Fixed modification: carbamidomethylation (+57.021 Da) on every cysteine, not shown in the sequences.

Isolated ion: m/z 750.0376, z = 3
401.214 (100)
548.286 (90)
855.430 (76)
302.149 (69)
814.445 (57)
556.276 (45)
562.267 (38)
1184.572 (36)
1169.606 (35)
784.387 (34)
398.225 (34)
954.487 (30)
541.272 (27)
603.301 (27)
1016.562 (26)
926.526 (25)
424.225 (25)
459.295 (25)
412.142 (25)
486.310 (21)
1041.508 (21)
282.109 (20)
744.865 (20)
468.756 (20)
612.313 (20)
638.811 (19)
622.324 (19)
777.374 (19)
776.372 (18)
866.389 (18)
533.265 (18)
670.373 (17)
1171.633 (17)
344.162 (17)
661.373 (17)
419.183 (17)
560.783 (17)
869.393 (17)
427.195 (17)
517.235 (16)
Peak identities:
m/z 401.214: b4+
m/z 548.286: b5+
m/z 855.430: y8+
m/z 302.149: b3+
m/z 556.276: y5+
m/z 562.267: internal FLWD
m/z 954.487: y9+
m/z 468.756: y9-H2O++
m/z 661.373: b6+
Hits:
1) [Delta:H(2)C(2)]-FGAVFLWDTGSSVGEITGHNK, probability 40%

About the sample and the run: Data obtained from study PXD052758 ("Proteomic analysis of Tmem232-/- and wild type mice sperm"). This one is from Mus musculus. Sample conditions: material: sperm from caudal epididymis; time: 8 weeks old; multiplexed genotypes: Tmem232 knockout and wild type. The enzyme used for digestion was trypsin. The data come from timsTOF Pro. Fragment peaks have been charge-reduced to 1+ wherever their charge could be determined.